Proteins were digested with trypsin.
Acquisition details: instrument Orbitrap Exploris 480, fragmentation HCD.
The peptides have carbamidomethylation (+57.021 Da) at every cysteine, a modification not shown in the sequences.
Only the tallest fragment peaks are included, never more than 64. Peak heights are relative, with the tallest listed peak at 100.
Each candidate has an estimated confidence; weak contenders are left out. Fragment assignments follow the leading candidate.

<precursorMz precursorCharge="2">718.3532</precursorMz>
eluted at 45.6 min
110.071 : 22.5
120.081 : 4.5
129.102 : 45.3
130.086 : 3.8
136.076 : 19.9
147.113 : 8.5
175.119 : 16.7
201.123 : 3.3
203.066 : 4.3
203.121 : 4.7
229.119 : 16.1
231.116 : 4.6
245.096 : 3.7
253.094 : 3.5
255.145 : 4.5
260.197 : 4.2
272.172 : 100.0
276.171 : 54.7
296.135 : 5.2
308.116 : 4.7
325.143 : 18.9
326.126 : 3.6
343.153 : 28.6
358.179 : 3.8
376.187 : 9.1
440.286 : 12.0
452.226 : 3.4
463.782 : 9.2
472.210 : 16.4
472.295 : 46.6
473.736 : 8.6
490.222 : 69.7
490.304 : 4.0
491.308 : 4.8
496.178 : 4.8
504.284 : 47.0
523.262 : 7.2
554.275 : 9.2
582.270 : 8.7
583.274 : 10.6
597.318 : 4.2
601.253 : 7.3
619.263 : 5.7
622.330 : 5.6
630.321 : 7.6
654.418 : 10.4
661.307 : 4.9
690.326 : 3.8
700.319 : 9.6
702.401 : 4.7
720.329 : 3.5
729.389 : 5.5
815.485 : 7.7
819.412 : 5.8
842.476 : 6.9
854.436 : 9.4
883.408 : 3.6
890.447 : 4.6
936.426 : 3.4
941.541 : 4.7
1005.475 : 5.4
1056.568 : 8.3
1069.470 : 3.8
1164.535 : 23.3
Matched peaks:
y1 +R 175.119
y2 +P 272.172
y7 854.436
b2 +VM 231.116
b5 +VDH 582.270
b8 +PQE 936.426
b10 +ID 1164.535
y2-17 255.145
b6-18 661.307
a2 203.121
a5 554.275
int(PQEID) 583.274
imm(H) 110.071
Proposed peptides:
1) VMVDHPQEIDPR	fairly confident
Modified residues: none | Chemical formula: C61H98N18O20S | Calculated monoisotopic mass: 1434.6925 Da | Matched intensity: 27% | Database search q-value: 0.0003 | Measured neutral mass: 1434.692 Da